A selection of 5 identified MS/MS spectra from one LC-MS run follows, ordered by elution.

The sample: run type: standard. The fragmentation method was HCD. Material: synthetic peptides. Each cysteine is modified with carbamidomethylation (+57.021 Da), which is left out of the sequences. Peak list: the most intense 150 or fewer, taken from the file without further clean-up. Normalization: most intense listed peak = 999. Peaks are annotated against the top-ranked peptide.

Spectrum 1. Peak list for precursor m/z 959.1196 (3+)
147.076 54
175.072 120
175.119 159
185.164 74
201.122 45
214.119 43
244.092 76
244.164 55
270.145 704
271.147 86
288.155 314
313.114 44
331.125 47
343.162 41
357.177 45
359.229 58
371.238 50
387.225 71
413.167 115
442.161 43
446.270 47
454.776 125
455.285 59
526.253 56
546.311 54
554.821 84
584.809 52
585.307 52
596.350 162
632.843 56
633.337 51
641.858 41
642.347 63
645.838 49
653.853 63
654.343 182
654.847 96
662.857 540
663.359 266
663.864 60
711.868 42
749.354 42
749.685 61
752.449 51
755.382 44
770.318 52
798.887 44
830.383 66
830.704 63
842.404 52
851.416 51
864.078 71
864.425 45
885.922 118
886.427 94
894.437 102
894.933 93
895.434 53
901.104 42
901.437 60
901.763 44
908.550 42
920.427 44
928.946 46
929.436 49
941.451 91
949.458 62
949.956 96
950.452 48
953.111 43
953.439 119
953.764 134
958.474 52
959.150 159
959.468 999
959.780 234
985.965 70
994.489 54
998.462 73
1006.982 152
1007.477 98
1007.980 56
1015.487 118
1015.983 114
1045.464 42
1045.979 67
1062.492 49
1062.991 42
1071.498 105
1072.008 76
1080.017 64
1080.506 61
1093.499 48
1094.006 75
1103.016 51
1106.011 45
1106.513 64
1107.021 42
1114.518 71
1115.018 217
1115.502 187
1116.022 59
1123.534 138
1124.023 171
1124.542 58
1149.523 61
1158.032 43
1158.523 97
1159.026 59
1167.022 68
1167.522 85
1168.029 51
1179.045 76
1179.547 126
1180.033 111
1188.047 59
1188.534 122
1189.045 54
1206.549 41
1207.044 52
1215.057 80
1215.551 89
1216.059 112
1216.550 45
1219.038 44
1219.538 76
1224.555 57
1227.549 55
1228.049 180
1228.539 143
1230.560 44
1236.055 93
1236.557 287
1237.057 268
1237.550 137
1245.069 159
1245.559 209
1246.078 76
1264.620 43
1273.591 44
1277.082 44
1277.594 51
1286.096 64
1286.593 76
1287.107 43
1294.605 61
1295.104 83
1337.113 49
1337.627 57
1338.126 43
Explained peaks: 147.08 is a2, 175.07 is b2, 175.12 is y1, 201.12 is int SL, 214.12 is int VN, 244.09 is int NE, 270.15 is b3-H2O, 271.15 is b3-H2O+i, 288.16 is b3, 313.11 is int NES-H2O, 331.13 is int NES, 343.16 is int VNE, 359.23 is a4, 371.24 is y3, 387.23 is b4, 446.27 is y7-NH3^2, 454.78 is y7^2, 546.31 is y9-NH3^2, 554.82 is y9^2, 596.35 is y5, 653.85 is y11-H2O^2, 654.34 is y11-NH3^2, 654.85 is y11-NH3^2+i, 662.86 is y11^2, 663.36 is y11^2+i, 663.86 is y11^2+2i, 711.87 is y12-NH3^2, 752.45 is y6, 755.38 is y13-NH3^2, 798.89 is y14-NH3^2, 842.40 is y15-NH3^2, 885.92 is y16-NH3^2, 886.43 is y16-NH3^2+i, 894.44 is y16^2, 894.93 is y16^2+i, 895.43 is y16^2+2i, 901.10 is y24^3, 901.44 is y24^3+i, 908.55 is y7, 949.46 is y17-H2O^2, 949.96 is y17-NH3^2, 950.45 is y17-NH3^2+i, 953.11 is p-H2O^3, 953.44 is p-NH3^3, 1006.98 is y18-NH3^2, 1007.48 is y18-NH3^2+i, 1007.98 is y18-NH3^2+2i, 1015.49 is y18^2, 1015.98 is y18^2+i, 1071.50 is y19-NH3^2, 1072.01 is y19-NH3^2+i, 1080.02 is y19^2, 1114.52 is y20-H2O^2, 1115.02 is y20-NH3^2, 1123.53 is y20^2, 1179.05 is y21-H2O^2, 1179.55 is y21-NH3^2, 1180.03 is b22-H2O^2, 1188.05 is y21^2, 1236.06 is y22-H2O^2, 1236.56 is y22-NH3^2, 1237.06 is y22-NH3^2+i, 1237.55 is y22-NH3^2+2i, 1245.07 is y22^2, 1286.10 is y23-NH3^2, 1286.59 is y23-NH3^2+i, 1294.61 is y23^2, 1295.10 is y23^2+i
Best candidate: SSLVNESENQSSSSDSEAERRPQPVR
Confidence: 99%
Close rivals: none in contention
Modified residues: none | Formula: C113H187N39O49 | Bond coverage: 15 of 25 | Precursor neutral mass: 2874.337 Da | Residues whose order the peaks leave open: N9-Q10, S11-D15, S16-E17, A18-E19, P22-Q23, P24-V25

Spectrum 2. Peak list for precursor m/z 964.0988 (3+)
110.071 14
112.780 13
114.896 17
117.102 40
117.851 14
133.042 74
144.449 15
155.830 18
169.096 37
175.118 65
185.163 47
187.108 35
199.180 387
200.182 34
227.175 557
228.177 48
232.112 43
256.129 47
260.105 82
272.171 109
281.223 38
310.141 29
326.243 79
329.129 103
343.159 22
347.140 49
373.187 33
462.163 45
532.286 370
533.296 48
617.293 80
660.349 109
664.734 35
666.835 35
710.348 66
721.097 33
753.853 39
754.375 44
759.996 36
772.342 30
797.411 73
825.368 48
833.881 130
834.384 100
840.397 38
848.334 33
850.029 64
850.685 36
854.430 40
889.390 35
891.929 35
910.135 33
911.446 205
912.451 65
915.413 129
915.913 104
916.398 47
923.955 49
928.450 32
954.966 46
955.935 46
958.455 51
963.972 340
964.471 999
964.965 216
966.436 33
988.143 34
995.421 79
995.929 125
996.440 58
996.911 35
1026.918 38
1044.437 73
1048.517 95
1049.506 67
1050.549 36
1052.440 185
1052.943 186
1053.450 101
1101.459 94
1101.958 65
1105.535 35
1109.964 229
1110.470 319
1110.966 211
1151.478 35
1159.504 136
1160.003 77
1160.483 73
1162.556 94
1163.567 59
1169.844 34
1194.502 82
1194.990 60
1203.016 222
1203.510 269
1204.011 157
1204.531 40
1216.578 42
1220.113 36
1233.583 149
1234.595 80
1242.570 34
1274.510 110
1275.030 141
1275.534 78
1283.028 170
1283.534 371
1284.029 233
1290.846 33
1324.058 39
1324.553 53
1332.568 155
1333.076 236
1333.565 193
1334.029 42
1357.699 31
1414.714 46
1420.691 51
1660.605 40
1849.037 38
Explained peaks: 110.07 is imm. H, 133.04 is imm. C(cam), 169.10 is int SV-H2O, 175.12 is y1, 187.11 is int SV, 199.18 is a2, 200.18 is a2+i, 227.18 is b2, 228.18 is b2+i, 232.11 is int VC-CO, 260.11 is int VC, 272.17 is y2, 326.24 is b3, 329.13 is int VCS-H2O, 347.14 is int VCS, 462.16 is int CSVD, 532.29 is y4, 617.29 is y11^2, 660.35 is y5, 666.84 is y12^2, 710.35 is y13^2, 753.85 is y14^2, 797.41 is y6, 825.37 is y15-NH3^2, 833.88 is y15^2, 834.38 is y15^2+i, 854.43 is y7, 911.45 is y8, 912.45 is y8+i, 915.41 is y16^2, 915.91 is y16^2+i, 995.42 is y17^2, 995.93 is y17^2+i, 996.44 is y17^2+2i, 1044.44 is b9-NH3, 1048.52 is y9, 1052.44 is y18^2, 1052.94 is y18^2+i, 1053.45 is y18^2+2i, 1101.46 is y19-NH3^2, 1101.96 is y19-NH3^2+i, 1109.96 is y19^2, 1110.47 is y19^2+i, 1110.97 is y19^2+2i, 1159.50 is y20^2, 1160.00 is y20^2+i, 1162.56 is y10, 1163.57 is y10+i, 1194.50 is y21-NH3^2, 1203.02 is y21^2, 1203.51 is y21^2+i, 1204.01 is y21^2+2i, 1216.58 is y11-NH3, 1233.58 is y11, 1234.60 is y11+i, 1274.51 is y22-NH3^2, 1283.03 is y22^2, 1283.53 is y22^2+i, 1284.03 is y22^2+2i, 1324.06 is y23-NH3^2, 1324.55 is y23-NH3^2+i, 1332.57 is y23^2, 1333.08 is y23^2+i
Best candidate: ILVCSVDNCYCSSVANHGGHQPYPR
Confidence: 99%
Close rivals: none in contention
Modified residues: only the fixed ones | Formula: C121H184N38O39S3 | Bond coverage: 22 of 24 | Precursor neutral mass: 2889.275 Da | Residues whose order the peaks leave open: P22-Y23

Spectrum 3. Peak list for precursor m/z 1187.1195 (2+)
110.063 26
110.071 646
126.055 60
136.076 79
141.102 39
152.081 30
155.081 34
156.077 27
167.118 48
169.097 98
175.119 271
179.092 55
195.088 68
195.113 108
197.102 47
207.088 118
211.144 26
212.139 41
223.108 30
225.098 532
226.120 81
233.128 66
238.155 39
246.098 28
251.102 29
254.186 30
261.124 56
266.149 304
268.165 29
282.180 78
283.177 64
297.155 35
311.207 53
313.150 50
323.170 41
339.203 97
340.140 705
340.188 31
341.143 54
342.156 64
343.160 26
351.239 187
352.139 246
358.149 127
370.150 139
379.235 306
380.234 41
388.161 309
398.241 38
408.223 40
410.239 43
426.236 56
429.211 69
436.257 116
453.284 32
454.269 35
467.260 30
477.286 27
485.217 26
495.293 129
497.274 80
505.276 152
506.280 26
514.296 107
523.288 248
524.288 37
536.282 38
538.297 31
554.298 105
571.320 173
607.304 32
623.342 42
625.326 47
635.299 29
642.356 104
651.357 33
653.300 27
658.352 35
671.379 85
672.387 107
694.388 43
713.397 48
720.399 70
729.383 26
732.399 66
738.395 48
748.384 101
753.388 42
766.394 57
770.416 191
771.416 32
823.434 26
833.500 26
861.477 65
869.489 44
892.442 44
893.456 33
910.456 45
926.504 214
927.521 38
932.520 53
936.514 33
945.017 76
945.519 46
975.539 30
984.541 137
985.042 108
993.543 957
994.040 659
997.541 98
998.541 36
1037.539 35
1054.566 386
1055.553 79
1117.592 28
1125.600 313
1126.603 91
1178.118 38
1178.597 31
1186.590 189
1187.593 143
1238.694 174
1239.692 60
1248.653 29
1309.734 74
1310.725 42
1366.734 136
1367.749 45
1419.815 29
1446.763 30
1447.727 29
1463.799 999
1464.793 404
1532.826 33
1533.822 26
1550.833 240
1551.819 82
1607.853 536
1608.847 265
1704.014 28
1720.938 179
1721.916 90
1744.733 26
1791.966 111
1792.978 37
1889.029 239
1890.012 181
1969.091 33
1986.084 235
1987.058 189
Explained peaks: 110.07 is imm. H, 136.08 is imm. Y, 141.10 is int PA-CO, 155.08 is int PG, 167.12 is int PP-CO, 169.10 is int PA, 175.12 is y1, 195.11 is int PP, 197.10 is a2, 207.09 is b2-H2O, 211.14 is int PL, 223.11 is int SY-CO, 225.10 is b2, 226.12 is int PGA, 233.13 is int YP-CO, 251.10 is int SY, 261.12 is int YP, 266.15 is int PPA, 268.17 is int GPL, 282.18 is int PAL, 297.16 is int AAGP, 313.15 is int SPGA, 339.20 is int PALG, 340.19 is int PLE, 370.15 is b3-H2O, 379.24 is int PPAL, 388.16 is b3, 410.24 is int PGALA, 426.24 is int PALGS, 429.21 is int YPPA, 436.26 is int PPALG, 467.26 is int PGALAG, 485.22 is b4, 497.27 is y4-NH3, 514.30 is y4, 523.29 is int PPALGS, 524.29 is int PPALGS+i, 554.30 is y5-NH3, 571.32 is y5, 625.33 is y6-NH3, 635.30 is b6-H2O, 642.36 is y6, 653.30 is b6, 713.40 is y7, 732.40 is y17^2, 738.40 is a7, 748.38 is b7-H2O, 753.39 is y8-NH3, 766.39 is b7, 770.42 is y8, 771.42 is y8+i, 869.49 is y9, 892.44 is b9-H2O, 910.46 is b9, 926.50 is y10, 936.51 is y22-NH3^2, 945.02 is y22^2, 945.52 is y22^2+i, 984.54 is y23-H2O^2, 985.04 is y23-H2O^2+i, 993.54 is y23^2, 994.04 is y23^2+i, 997.54 is y11, 998.54 is y11+i, 1037.54 is y12-NH3, 1054.57 is y12, 1125.60 is y13, 1126.60 is y13+i, 1178.12 is p-H2O^2, 1178.60 is p-NH3^2, 1238.69 is y14, 1239.69 is y14+i, 1248.65 is b13, 1309.73 is y15, 1366.73 is y16, 1367.75 is y16+i, 1446.76 is y17-NH3, 1447.73 is b16, 1463.80 is y17, 1464.79 is y17+i, 1532.83 is y18-H2O, 1533.82 is y18-H2O+i, 1550.83 is y18, 1607.85 is y19, 1608.85 is y19+i, 1720.94 is y20, 1791.97 is y21, 1792.98 is y21+i, 1889.03 is y22, 1986.08 is y23
Best candidate: HSYPPALGSPGALAGAGVGAAGPLER
Confidence: 99%
Close rivals: none in contention
Modified residues: none | Formula: C105H165N31O32 | Bond coverage: 22 of 25 | Precursor neutral mass: 2372.224 Da | Residues whose order the peaks leave open: H1-S2, P23-E25

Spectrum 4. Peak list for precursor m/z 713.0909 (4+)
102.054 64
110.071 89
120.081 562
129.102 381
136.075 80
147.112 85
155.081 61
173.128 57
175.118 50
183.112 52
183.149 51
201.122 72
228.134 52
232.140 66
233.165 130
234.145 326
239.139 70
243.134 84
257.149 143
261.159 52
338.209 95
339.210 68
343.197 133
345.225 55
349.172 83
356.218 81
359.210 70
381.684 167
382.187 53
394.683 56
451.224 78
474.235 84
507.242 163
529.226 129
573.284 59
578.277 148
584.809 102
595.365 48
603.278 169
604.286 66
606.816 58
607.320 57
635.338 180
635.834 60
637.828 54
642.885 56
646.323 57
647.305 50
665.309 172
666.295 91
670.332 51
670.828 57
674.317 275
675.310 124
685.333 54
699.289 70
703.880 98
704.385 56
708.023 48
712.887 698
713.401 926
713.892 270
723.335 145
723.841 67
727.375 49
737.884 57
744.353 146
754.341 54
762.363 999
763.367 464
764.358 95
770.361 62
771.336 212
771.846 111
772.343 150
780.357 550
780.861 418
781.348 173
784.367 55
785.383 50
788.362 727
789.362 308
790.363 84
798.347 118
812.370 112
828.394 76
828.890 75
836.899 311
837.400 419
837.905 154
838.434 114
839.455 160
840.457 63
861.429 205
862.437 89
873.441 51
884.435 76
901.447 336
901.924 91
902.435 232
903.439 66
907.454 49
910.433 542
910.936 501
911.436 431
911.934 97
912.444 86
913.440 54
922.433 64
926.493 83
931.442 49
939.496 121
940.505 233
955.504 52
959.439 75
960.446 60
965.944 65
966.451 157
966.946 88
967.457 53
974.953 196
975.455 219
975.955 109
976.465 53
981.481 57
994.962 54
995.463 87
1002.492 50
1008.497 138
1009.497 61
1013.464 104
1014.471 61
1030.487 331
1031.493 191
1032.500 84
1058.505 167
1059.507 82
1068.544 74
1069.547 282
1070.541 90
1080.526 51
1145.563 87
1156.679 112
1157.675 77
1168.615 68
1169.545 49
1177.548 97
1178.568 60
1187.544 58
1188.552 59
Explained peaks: 102.05 is imm. E, 110.07 is imm. H, 120.08 is imm. F, 129.10 is y1-H2O, 147.11 is y1, 228.13 is int NL, 233.17 is int FL-CO, 234.15 is y2, 243.13 is int LE, 261.16 is int FL, 349.17 is y3, 359.21 is b3, 381.68 is y8^2, 382.19 is y8^2+i, 394.68 is b7^2, 451.22 is b8^2, 474.24 is b4, 507.24 is y5, 529.23 is int PSAGTD, 573.28 is y11^2, 578.28 is y6, 603.28 is b5, 604.29 is b5+i, 646.32 is a6, 647.31 is y7-H2O, 665.31 is y7, 674.32 is b6, 723.34 is y14^2, 723.84 is y14^2+i, 744.35 is y8-H2O, 762.36 is y8, 763.37 is y8+i, 771.34 is b7-NH3, 772.34 is b7-NH3+i, 780.36 is y15^2, 780.86 is y15^2+i, 788.36 is b7, 789.36 is b7+i, 790.36 is b7+2i, 828.39 is y16-NH3^2, 828.89 is y16-NH3^2+i, 836.90 is y16^2, 837.40 is y16^2+i, 837.91 is y16^2+2i, 861.43 is y9, 862.44 is y9+i, 901.45 is b8, 901.92 is y17-NH3^2, 910.43 is y17^2, 910.94 is y17^2+i, 911.44 is y17^2+2i, 911.93 is y17^2+3i, 965.94 is y18-H2O^2, 966.45 is y18-NH3^2, 966.95 is y18-NH3^2+i, 974.95 is y18^2, 975.46 is y18^2+i, 975.96 is y18^2+2i, 976.47 is y18^2+3i, 994.96 is b17^2, 995.46 is b17^2+i, 1002.49 is a9, 1008.50 is y10, 1009.50 is y10+i, 1013.46 is b9-NH3, 1014.47 is b9-NH3+i, 1030.49 is b9, 1031.49 is b9+i, 1032.50 is b9+2i, 1145.56 is y11, 1177.55 is b10, 1188.55 is y22^2
Best candidate: KVMDEANLEFLNNGEHFVPSAGTDSK
Confidence: 99%
Close rivals: none in contention
Modified residues: none | Formula: C123H189N33O43S | Bond coverage: 20 of 25 | Precursor neutral mass: 2848.334 Da | Residues whose order the peaks leave open: K1-M3, N13-E15, G22-T23

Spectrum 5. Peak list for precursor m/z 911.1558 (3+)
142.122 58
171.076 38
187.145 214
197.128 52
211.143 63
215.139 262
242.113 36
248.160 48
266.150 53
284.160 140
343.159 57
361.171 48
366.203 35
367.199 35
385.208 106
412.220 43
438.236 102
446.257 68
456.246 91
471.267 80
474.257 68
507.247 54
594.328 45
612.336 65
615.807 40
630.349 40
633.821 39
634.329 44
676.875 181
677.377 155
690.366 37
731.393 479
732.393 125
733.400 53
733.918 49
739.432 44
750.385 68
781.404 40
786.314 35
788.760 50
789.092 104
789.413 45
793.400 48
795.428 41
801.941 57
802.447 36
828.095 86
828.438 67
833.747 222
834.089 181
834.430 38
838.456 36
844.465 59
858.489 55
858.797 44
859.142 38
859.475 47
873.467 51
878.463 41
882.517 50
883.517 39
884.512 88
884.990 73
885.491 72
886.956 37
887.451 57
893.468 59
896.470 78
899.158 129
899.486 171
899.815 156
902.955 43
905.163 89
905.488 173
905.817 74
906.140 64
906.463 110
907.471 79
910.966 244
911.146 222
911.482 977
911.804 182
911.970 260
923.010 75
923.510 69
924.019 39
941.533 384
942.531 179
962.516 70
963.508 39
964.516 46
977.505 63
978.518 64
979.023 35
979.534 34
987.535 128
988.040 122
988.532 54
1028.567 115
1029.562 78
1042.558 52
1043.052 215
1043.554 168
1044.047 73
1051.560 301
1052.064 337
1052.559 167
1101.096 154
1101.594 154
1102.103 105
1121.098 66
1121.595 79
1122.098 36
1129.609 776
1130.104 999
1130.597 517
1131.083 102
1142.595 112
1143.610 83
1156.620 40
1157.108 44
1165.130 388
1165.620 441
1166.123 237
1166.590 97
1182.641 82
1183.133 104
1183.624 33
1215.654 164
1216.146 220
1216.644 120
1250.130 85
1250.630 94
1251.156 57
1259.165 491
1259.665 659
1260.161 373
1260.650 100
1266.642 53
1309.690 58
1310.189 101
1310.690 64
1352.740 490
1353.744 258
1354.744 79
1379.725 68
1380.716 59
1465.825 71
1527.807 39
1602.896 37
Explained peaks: 187.15 is a2, 197.13 is b2-H2O, 211.14 is int LP, 215.14 is b2, 242.11 is int PGS, 248.16 is y2, 284.16 is b3-H2O, 361.17 is int TSTA, 366.20 is y7^2, 385.21 is b4-H2O, 412.22 is int PLNS, 456.25 is b5-H2O, 471.27 is y9^2, 474.26 is b5, 612.34 is b7-H2O, 630.35 is b7, 633.82 is b12^2, 634.33 is y6, 676.88 is y13^2, 677.38 is y13^2+i, 690.37 is b13^2, 731.39 is y7, 732.39 is y7+i, 733.40 is y7+2i, 795.43 is b15^2, 801.94 is y15^2, 802.45 is y15^2+i, 844.47 is y8, 858.49 is y16^2, 873.47 is y25^3, 886.96 is b17-H2O^2, 887.45 is b9, 905.16 is p-H2O^3, 905.49 is p-NH3^3, 905.82 is p-NH3^3+i, 923.01 is y17^2, 923.51 is y17^2+i, 924.02 is y17^2+2i, 941.53 is y9, 942.53 is y9+i, 978.52 is y18-H2O^2, 979.02 is y18-H2O^2+i, 979.53 is y18-H2O^2+2i, 987.54 is y18^2, 988.04 is y18^2+i, 1028.57 is y10, 1029.56 is y10+i, 1042.56 is y19-H2O^2, 1043.05 is y19-NH3^2, 1043.55 is y19-NH3^2+i, 1044.05 is y19-NH3^2+2i, 1051.56 is y19^2, 1052.06 is y19^2+i, 1052.56 is y19^2+2i, 1101.10 is y20^2, 1101.59 is y20^2+i, 1102.10 is y20^2+2i, 1121.10 is y21-NH3^2, 1121.60 is y21-NH3^2+i, 1122.10 is y21-NH3^2+2i, 1129.61 is y21^2, 1130.10 is y21^2+i, 1130.60 is y21^2+2i, 1142.60 is y11, 1156.62 is y22-NH3^2, 1165.13 is y22^2, 1215.65 is y23^2, 1216.15 is y23^2+i, 1216.64 is y23^2+2i, 1259.17 is y24^2, 1259.67 is y24^2+i, 1260.16 is y24^2+2i, 1266.64 is b12, 1309.69 is y25^2, 1310.19 is y25^2+i, 1310.69 is y25^2+2i, 1352.74 is y13, 1353.74 is y13+i, 1354.74 is y13+2i, 1379.73 is b13, 1380.72 is b13+i, 1465.83 is y14, 1602.90 is y15
Best candidate: LTSTAGVQEELHLPLNSPLPGSELTK
Confidence: 99%
Close rivals: none in contention
Modified residues: none | Formula: C120H199N31O41 | Bond coverage: 20 of 25 | Precursor neutral mass: 2730.446 Da | Residues whose order the peaks leave open: P14-L15, G21-L24, T25-K26